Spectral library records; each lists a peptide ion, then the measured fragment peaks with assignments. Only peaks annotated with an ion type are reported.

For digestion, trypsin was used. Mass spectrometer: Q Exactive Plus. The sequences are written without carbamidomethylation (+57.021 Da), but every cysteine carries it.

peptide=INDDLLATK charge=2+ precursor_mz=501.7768
mz 84.081 abund 6 (K-NH3 immonium)
mz 86.097 abund 100 (L/I immonium)
mz 129.102 abund 5 (y1-H2O)
mz 130.086 abund 2 (y1-NH3)
mz 147.112 abund 6 (y1)
mz 200.138 abund 4 (a2)
mz 211.107 abund 5 (b2-NH3)
mz 228.133 abund 8 (b2)
mz 248.160 abund 2 (y2)
mz 319.197 abund 5 (y3)
mz 344.144 abund 2 (internal DDL)
mz 345.103 abund 2 (internal NDD)
mz 432.282 abund 2 (y4)
mz 441.162 abund 1 (b4-NH3)
mz 458.190 abund 1 (b4)
mz 545.368 abund 4 (y5)
mz 660.391 abund 1 (y6)
mz 775.419 abund 5 (y7)
mz 872.435 abund 2 (y8-NH3)
mz 889.465 abund 7 (y8)
P(correct): 99%

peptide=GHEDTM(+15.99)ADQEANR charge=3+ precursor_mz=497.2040
mz 110.072 abund 11 (H immonium)
mz 167.093 abund 7 (a2)
mz 175.120 abund 33 (y1)
mz 187.073 abund 13 (internal AD)
mz 195.089 abund 52 (b2)
mz 272.134 abund 20 (y2-NH3)
mz 289.162 abund 32 (y2)
mz 324.129 abund 20 (b3)
mz 335.120 abund 10 (b6-H2O++)
mz 360.200 abund 91 (y3)
mz 439.160 abund 24 (b4)
mz 471.232 abund 10 (y4-H2O)
mz 489.243 abund 86 (y4)
mz 522.197 abund 48 (b5-H2O)
mz 540.204 abund 60 (b5)
mz 599.288 abund 12 (y5-H2O)
mz 600.275 abund 72 (y5-NH3)
mz 617.301 abund 100 (y5)
mz 687.243 abund 51 (b6)
mz 732.330 abund 46 (y6)
mz 758.280 abund 11 (b7)
mz 803.365 abund 33 (y7)
P(correct): 99%